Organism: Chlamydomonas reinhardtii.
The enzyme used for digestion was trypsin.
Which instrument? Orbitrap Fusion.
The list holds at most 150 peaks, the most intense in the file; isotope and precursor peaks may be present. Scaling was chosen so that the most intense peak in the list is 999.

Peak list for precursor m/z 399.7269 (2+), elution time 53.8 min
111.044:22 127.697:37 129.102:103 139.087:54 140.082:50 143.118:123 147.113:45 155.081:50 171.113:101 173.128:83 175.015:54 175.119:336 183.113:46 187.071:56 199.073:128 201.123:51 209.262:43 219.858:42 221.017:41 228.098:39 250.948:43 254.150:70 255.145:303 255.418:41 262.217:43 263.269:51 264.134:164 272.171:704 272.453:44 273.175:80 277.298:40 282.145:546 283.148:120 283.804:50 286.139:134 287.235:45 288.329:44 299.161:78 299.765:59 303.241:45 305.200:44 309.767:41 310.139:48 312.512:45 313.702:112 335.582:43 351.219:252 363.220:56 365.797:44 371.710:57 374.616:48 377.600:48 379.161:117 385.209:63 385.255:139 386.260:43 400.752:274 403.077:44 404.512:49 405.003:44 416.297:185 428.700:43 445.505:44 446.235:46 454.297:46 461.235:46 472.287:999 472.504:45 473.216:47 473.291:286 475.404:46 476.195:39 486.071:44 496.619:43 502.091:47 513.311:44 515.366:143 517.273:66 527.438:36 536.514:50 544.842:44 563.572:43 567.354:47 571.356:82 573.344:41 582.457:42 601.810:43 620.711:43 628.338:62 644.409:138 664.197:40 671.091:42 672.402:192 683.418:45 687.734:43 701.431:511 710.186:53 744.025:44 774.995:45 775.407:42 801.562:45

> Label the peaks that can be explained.
175.119  y1
187.071  b2
255.145  y2-NH3
272.171  y2
273.175  y2 iso1
286.139  b3
385.209  b4
513.311  y5
683.418  y7

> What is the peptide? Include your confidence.
DAVVAAPR (85%) or ADLNLPR (10%)

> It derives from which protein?
Uncharacterized protein (CHLRE_02g074250v5, A0A2K3E018), residues 1654 to 1661.

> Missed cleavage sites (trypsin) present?
No missed cleavages.

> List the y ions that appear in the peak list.
y1, y2, y5 and y7.